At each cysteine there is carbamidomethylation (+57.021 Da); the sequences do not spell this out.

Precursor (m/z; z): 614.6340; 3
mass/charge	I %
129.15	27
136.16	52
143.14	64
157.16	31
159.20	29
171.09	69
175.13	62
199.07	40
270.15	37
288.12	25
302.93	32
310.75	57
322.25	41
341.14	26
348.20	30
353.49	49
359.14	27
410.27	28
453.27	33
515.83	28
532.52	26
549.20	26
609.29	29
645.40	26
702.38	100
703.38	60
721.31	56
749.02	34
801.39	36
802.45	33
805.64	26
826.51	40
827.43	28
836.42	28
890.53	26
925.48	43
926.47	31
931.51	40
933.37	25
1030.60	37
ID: SAYQTVVVGTDGSDSSLR
Certainty: fairly confident
Chemical formula: C76H124N22O31; Theoretical neutral mass: 1840.8803 Da; Error: -0.1 ppm; Share of listed intensity explained: 26%; From protein: UspA domain protein (MSMEI_3722, I7GAK0); Residues: 2-19; Species: Mycolicibacterium smegmatis
Labelled peaks:
imm Y	136.16
y1-H2O	157.16
b2	159.20
y1	175.13
y2-H2O	270.15
y2	288.12
b3	322.25
b9^2	453.27
y7	721.31
y8	836.42

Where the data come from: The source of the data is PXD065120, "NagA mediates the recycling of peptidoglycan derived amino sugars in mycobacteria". Origin (species): Mycolicibacterium smegmatis. Sample conditions: material: whole cells; medium: Middlebrook 7H9; time: mid-exponential phase (OD600 0.8); genotype: wild type. The protease here was trypsin. The measurements were made on Orbitrap Fusion. Fragment m/z values are accurate only to about 0.5.